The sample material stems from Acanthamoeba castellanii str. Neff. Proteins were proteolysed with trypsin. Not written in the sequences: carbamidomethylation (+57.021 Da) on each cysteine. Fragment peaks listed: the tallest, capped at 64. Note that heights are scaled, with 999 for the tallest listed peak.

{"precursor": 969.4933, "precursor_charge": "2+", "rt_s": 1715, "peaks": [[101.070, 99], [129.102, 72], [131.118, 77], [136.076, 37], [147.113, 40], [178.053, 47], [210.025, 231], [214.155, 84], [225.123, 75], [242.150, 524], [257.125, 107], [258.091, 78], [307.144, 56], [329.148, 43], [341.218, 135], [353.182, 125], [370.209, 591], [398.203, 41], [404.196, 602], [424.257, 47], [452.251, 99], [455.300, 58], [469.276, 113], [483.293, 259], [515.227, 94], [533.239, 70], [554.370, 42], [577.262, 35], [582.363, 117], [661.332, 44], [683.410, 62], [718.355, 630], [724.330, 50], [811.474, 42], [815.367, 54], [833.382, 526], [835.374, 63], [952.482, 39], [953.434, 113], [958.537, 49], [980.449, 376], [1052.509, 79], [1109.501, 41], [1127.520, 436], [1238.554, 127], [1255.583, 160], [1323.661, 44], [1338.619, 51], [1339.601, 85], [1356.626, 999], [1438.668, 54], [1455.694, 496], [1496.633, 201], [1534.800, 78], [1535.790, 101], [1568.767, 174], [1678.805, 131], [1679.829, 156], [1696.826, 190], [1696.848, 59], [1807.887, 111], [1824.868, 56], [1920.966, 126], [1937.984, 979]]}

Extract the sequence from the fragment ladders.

The precursor has m/z 969.4933 and charge 2+, which gives a neutral mass of 1936.972 Da.

In the y series, reading runs from the C-terminus and begins at water plus a proton (19.018):
y1 147.113: +128.095 = K
y2 307.144: +160.031 = C(+57.02)
y3 404.196: +97.052 = P
y4 533.239: +129.043 = E
y5 661.332: +128.093 = K
y6 718.355: +57.023 = G
y7 833.382: +115.027 = possibly D
y8 980.449: +147.067 = F
y9 1127.520: +147.071 = F
y10 1255.583: +128.063 = Q
y11 1356.626: +101.043 = T
y12 1455.694: +99.068 = V
y13 1568.767: +113.073 = L/I
y14 1696.826: +128.059 = Q
Taking the last y ion from MH+ leaves 241.15 = a gap (could be L/I + Q, in either order)

b-ion ladder, read starting at the N-terminus, from a single proton (1.007):
b2 242.150: +241.143 = a gap (could be L/I + Q, in either order)
b3 370.209: +128.059 = Q
b4 483.293: +113.084 = L/I
b5 582.363: +99.070 = V
b6 683.410: +101.047 = T
b7 811.474: +128.064 = Q
b8 958.537: +147.063 = F
b ion 1534.800: +576.263 = a gap, not read here
Last b ion to MH+ minus water: 385.17 = a gap, not read here

What the steps support is <241.143>QLVTQFF<115.027>GKEPCK; they leave the rest open. Read L as L or I.

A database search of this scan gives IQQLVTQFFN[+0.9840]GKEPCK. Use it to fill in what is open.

The gap of 241.143 is IQ, calculated 241.143.
The gap of 115.027 is N[+0.9840], calculated 115.027.
Peptide mass: 1936.972 Da (calculated).

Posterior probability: 99%
Fragment matches:
ion	m/z
imm. Q	101.070
y1-H2O	129.102
y1	147.113
a2	214.155
b2-NH3	225.123
b2	242.150
internal-QQ	257.125
internal-PC	258.091
y2	307.144
internal-QLV	341.218
b3-NH3	353.182
b3	370.209
y3	404.196
a4	455.300
internal-QQLV	469.276
b4	483.293
y4-H2O	515.227
y4	533.239
a5	554.370
b5	582.363
y5	661.332
b6	683.410
y6	718.355
b7	811.474
y7-H2O	815.367
y7	833.382
b8	958.537
y8	980.449
y9-H2O	1109.501
y9	1127.520
y10-NH3	1238.554
y10	1255.583
y11-H2O	1338.619
y11-NH3	1339.601
y11	1356.626
y12-NH3	1438.668
y12	1455.694
b13	1534.800
b13 isotope	1535.790
y13	1568.767
y14	1696.826
precursor	1937.984